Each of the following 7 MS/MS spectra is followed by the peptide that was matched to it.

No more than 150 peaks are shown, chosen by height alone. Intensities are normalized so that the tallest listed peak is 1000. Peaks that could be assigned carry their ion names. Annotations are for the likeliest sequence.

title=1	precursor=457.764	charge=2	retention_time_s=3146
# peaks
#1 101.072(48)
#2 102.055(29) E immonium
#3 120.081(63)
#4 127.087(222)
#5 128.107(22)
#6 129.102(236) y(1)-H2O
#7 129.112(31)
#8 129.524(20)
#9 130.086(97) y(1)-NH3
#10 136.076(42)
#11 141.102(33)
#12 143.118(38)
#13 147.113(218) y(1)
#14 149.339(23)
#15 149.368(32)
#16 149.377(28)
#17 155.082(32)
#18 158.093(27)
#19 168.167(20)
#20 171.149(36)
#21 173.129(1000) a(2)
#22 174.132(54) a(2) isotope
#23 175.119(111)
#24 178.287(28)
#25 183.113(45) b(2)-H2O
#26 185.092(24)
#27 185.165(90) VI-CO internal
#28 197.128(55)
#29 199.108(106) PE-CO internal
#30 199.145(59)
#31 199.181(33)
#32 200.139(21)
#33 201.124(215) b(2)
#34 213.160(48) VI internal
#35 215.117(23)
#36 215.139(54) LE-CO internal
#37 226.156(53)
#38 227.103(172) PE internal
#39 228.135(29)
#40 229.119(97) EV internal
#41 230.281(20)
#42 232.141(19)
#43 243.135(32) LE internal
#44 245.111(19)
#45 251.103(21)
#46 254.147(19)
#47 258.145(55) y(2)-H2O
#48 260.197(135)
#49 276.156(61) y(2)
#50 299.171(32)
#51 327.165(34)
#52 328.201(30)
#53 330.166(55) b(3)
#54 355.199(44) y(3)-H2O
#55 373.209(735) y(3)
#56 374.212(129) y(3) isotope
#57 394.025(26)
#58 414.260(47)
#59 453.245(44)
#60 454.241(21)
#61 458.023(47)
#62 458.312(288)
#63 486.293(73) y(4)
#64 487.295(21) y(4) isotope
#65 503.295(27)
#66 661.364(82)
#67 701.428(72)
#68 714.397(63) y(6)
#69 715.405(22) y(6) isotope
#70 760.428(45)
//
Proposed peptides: {"SLEVIPEK": "confident, 99%"}
Formula: C41H71N9O14
Calculated mass: 913.5120 Da
Cleavages seen: 6 of 7
Protein's organism: Homo sapiens

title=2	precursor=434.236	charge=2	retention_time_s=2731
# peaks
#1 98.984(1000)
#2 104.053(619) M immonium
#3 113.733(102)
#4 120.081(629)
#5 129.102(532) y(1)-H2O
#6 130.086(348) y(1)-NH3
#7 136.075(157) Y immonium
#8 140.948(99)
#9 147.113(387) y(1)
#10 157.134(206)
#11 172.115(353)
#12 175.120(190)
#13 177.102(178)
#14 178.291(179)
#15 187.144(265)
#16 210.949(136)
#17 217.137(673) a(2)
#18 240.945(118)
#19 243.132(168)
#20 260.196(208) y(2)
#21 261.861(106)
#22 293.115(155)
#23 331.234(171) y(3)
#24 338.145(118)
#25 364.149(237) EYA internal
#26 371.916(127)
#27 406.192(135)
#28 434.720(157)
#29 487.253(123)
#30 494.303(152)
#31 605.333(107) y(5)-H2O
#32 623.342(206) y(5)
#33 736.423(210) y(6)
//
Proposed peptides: {"MLEYALK": "confident, 99%"}
Formula: C40H66N8O11S
Calculated mass: 866.4572 Da
Cleavages seen: 5 of 6

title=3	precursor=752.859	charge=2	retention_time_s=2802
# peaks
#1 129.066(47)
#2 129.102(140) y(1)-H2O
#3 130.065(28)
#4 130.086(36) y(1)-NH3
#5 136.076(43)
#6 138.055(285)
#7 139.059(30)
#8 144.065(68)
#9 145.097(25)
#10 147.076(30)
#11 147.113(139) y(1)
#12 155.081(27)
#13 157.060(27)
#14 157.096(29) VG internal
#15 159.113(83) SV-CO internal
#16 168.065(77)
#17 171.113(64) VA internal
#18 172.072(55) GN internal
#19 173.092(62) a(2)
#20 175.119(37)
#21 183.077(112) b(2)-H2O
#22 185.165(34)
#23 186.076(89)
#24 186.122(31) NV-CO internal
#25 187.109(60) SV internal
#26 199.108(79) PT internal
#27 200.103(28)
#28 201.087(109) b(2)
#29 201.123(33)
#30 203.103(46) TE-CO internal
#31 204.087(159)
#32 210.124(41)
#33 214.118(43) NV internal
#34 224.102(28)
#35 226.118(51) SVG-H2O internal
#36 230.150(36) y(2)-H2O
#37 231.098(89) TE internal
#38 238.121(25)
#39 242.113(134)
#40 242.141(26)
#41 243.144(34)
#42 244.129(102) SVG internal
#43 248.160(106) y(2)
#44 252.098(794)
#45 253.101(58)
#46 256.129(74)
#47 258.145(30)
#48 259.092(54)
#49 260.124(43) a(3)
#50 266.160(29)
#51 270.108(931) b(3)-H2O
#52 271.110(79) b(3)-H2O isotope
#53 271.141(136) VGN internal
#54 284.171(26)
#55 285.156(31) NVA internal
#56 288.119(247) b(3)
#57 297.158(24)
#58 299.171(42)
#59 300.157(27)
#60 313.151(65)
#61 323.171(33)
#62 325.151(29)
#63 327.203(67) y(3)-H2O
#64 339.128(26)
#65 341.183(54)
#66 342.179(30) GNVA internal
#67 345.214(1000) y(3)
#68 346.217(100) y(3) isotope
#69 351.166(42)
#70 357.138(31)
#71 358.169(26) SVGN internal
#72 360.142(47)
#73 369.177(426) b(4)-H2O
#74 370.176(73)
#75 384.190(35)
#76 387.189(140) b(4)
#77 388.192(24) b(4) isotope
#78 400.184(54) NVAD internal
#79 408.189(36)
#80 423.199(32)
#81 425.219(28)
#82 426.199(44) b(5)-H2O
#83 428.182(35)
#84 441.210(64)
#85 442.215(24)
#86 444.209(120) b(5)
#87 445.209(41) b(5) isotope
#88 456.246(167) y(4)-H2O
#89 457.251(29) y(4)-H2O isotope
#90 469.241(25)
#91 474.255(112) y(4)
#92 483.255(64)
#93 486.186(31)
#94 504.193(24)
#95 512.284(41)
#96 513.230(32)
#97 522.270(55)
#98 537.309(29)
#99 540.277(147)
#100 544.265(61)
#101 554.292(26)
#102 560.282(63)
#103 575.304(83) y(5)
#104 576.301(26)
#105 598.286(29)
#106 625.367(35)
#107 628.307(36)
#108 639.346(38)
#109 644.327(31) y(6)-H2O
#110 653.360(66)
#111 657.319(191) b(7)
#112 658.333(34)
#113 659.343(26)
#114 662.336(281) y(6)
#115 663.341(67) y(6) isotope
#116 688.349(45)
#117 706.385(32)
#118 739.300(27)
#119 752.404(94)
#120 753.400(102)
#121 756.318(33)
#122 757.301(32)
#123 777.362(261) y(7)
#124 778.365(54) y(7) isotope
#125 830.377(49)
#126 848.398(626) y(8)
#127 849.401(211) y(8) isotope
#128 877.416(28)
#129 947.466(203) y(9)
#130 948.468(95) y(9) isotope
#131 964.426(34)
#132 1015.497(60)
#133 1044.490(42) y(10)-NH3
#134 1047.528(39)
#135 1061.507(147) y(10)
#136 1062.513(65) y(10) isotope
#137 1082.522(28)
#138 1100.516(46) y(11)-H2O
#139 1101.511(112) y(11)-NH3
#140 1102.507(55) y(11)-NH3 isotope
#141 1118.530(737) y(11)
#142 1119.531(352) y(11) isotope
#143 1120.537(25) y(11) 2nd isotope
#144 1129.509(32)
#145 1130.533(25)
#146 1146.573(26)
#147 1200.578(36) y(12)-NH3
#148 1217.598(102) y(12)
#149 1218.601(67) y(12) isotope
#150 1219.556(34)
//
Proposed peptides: {"[Acetyl]-ASSVGNVADSTEPTK": "confident, 99%"}
Formula: C61H101N17O27
Calculated mass: 1503.7053 Da
Cleavages seen: 13 of 14
Protein's organism: Homo sapiens

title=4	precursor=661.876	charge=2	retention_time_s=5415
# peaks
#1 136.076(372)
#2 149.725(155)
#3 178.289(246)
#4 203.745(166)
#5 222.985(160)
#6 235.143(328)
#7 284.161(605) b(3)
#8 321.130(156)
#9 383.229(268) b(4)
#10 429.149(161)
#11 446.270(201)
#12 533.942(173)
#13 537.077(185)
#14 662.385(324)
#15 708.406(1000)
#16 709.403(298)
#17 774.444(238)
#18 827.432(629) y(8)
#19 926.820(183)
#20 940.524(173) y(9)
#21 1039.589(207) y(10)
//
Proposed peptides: {"[Acetyl]-AAVVLPPTAASQR": "probable, 90%"}
Formula: C58H99N17O18
Calculated mass: 1321.7354 Da
Cleavages seen: 3 of 12
Protein's organism: Homo sapiens

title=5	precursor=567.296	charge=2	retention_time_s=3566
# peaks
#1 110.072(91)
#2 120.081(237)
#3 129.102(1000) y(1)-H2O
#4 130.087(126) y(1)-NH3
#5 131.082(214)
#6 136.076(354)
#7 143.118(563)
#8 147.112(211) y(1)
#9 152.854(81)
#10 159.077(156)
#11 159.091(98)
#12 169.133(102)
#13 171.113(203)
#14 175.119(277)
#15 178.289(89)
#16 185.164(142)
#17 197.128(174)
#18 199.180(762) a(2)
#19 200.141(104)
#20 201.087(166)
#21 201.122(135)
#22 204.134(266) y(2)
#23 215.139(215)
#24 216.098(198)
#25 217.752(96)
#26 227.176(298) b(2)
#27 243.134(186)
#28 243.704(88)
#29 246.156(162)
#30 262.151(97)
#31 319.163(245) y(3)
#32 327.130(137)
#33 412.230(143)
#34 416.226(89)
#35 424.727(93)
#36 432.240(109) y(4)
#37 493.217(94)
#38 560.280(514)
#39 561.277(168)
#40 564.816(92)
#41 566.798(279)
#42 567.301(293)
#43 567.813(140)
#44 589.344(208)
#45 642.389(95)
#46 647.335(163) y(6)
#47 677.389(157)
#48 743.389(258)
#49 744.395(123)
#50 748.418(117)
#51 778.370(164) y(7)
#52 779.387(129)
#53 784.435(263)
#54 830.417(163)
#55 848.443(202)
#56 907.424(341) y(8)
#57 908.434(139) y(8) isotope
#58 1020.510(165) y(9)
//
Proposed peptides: {"ILEMTNIDGK": "confident, 99%"}
Formula: C48H84N12O17S
Calculated mass: 1132.5798 Da
Cleavages seen: 8 of 9
Protein's organism: Homo sapiens

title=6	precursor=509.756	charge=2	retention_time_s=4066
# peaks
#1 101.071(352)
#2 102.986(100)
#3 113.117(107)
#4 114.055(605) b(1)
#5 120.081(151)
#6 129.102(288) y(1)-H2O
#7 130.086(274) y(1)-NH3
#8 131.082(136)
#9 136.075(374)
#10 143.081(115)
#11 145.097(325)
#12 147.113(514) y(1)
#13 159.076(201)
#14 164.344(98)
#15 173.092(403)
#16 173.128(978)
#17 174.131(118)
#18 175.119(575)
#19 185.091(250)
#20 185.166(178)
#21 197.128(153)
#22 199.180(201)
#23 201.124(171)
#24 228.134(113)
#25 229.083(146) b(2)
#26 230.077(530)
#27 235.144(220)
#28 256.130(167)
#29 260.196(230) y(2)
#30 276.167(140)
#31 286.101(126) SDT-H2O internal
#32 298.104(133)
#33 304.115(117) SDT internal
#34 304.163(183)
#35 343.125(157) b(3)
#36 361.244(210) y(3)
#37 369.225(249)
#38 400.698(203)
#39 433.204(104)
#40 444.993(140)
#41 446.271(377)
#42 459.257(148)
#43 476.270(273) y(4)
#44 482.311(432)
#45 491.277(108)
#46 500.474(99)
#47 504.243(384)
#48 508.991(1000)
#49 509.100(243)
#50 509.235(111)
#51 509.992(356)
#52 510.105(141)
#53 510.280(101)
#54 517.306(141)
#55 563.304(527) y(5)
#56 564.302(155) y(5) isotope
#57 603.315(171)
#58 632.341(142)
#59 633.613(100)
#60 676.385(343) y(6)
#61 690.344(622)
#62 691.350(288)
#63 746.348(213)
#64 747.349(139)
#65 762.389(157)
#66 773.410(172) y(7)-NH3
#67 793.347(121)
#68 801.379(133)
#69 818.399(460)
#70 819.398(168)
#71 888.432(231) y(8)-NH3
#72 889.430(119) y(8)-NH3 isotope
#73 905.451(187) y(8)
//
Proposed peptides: {"[Acetyl]-ADNLSDTLK": "confident, 99%"}
Formula: C42H71N11O18
Calculated mass: 1017.4979 Da
Cleavages seen: 8 of 8

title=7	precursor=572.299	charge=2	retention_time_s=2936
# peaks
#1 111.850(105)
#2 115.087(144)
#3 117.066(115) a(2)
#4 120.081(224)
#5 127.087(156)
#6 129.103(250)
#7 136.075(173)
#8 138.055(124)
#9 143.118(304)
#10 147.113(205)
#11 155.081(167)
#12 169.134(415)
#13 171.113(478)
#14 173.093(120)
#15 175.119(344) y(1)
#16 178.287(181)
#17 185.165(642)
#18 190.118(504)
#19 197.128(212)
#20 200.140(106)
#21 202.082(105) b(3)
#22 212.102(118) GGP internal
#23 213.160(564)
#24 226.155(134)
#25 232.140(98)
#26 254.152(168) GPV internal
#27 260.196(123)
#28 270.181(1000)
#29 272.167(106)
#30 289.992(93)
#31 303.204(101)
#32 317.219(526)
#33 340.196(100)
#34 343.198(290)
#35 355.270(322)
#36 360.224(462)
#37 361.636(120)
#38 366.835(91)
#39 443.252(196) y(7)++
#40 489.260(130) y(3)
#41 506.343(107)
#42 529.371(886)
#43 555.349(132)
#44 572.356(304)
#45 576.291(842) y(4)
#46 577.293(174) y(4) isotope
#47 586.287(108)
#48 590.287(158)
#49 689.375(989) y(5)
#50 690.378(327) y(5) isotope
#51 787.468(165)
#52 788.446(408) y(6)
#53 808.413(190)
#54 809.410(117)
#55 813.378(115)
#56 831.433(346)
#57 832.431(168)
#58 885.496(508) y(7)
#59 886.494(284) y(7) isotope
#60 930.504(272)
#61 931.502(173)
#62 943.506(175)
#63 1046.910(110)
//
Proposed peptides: {"SGGGPVLSWQR": "confident, 99%"}
Formula: C50H78N16O15
Calculated mass: 1142.5833 Da
Cleavages seen: 7 of 10
Protein's organism: Homo sapiens

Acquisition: Taxon: Homo sapiens. Experimental condition: strain: OSU-CLL; material: cells; treatment: alkyne-tagged analog 19; time: 2 h; extract: click-chemistry biotin azide streptavidin pull-down, tryptic digest. The digesting enzyme was trypsin. Which instrument and fragmentation? Orbitrap Fusion Lumos and HCD.